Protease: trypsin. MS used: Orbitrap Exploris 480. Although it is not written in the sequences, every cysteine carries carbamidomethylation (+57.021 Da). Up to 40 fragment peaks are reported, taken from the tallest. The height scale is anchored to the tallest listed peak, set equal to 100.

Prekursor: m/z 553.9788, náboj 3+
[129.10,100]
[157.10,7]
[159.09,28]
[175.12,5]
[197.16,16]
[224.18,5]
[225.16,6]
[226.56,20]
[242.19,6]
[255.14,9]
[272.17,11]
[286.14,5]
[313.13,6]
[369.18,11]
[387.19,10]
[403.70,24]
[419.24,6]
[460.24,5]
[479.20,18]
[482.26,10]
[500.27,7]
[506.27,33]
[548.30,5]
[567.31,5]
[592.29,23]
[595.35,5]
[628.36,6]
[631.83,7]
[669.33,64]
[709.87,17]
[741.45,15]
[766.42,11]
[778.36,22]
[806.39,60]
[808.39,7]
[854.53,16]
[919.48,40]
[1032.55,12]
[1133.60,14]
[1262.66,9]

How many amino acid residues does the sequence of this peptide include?
14 residues in total.

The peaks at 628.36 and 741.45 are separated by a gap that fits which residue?
Observed difference: 113.09. Matching residue: leucine or isoleucine (L/I). Residue mass: 113.08.

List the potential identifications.
1. KLGVETIIHYSFPR - very strong

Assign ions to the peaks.
internal-GV-CO 129.10, internal-GV 157.10, y1 175.12, b2-H2O 224.18, b2-NH3 225.16, b2 242.19, y2-NH3 255.14, y2 272.17, internal-GVE 286.14, internal-GVET 387.19, y6^2+ 403.70, y3 419.24, y7^2+ 460.24, y4 506.27, precursor-NH3^3+ 548.30, y9^2+ 567.31, b6 628.36, y10^2+ 631.83, y5 669.33, y12^2+ 709.87, b7 741.45, y13^2+ 766.42, y6 806.39, b8 854.53, y7 919.48, y8 1032.55, y9 1133.60, y10 1262.66